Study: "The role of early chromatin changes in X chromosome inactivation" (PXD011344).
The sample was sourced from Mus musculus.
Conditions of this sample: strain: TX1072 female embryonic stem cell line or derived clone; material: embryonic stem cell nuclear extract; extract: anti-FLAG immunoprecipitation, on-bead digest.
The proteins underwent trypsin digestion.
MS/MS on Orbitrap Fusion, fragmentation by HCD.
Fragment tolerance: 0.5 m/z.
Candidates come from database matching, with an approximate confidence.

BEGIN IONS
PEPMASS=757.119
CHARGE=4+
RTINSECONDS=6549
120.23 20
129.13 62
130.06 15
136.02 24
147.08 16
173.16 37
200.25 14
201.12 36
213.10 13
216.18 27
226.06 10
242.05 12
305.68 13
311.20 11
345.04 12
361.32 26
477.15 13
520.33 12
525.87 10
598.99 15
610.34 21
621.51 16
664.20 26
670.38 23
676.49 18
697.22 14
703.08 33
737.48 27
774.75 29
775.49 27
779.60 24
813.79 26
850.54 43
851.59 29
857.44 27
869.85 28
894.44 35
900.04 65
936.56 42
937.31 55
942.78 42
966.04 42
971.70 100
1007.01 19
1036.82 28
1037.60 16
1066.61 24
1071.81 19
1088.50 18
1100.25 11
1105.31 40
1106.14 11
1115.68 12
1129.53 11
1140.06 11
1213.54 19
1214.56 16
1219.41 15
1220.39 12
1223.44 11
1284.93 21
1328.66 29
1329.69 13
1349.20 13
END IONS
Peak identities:
971.70 y24^3+ or b16-H2O^2+
900.04 y22^3+
129.13 y1-H2O
850.54 y7
942.78 y23^3+
936.56 b8-H2O or y23-H2O^3+
1105.31 y18^2+
173.16 a2
201.12 b2
1328.66 y11
851.59 y7 13C
1036.82 y17^2+
361.32 y3
1066.61 y9
1284.93 y21^2+
120.23 immonium F
1213.54 y10
1088.50 b18^2+
1214.56 y10 13C
621.51 y5
147.08 y1
598.99 b10^2+
1219.41 y20^2+
1349.20 y22^2+
1329.69 y11 13C
311.20 b3-H2O or y5^2+
Call: LSQEMDLHIEEMLKDFSENDFLTIK [0.99]
Molecular formula: C133H209N31O45S2
Share of listed intensity explained: 51%
Backbone bonds with an ion: 14 of 24
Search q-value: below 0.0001
Protein match: Centromere-associated protein E (Cenpe, Q6RT24)
Precursor neutral mass: 3024.447 Da